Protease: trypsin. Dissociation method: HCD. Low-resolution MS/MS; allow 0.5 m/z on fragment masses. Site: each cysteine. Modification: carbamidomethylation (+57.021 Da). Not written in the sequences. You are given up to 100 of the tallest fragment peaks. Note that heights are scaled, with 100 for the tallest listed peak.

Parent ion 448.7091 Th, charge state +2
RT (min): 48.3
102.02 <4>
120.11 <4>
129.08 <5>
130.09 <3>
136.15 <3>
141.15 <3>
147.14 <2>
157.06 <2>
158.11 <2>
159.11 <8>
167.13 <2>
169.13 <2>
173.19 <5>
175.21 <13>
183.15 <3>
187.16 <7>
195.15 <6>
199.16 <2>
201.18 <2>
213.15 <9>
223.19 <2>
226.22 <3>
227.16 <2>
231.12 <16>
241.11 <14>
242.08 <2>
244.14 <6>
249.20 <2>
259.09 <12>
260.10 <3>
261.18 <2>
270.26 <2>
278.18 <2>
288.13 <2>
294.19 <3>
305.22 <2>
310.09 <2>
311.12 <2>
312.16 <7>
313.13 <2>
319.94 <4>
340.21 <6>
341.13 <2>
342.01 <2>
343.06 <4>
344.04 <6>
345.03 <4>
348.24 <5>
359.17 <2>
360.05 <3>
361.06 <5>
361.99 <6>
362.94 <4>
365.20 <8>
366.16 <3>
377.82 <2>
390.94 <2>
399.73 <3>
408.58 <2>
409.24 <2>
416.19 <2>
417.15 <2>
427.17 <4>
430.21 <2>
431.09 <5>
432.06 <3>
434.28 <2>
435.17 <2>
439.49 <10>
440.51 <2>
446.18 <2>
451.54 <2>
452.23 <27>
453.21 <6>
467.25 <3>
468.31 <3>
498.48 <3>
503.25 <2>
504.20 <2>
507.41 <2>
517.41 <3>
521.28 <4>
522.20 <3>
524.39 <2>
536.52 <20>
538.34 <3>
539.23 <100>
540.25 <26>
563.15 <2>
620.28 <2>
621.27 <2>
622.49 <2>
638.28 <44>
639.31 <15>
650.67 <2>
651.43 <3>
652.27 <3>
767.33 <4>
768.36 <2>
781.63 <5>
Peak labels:
175.21 y1 +R
365.20 y2 +W[Trp->Kynurenin]
452.23 y3 +S
539.23 y4 +S
638.28 y5 +V
767.33 y6 +E
259.09 b2 +EE
435.17 y3-NH3
521.28 y4-H2O
620.28 y5-H2O
241.11 b2-H2O
340.21 b3-H2O
427.17 b4-H2O
102.02 a1
231.12 a2
439.49 precursor-H2O++
366.16 y2 iso1
453.21 y3 iso1
540.25 y4 iso1
639.31 y5 iso1
768.36 y6 iso1
Peptide: EEVSSW[Trp->Kynurenin]R
Confidence: 90%
Calculated mass: 895.4036 Da
Backbone bonds with an ion: 6 of 6
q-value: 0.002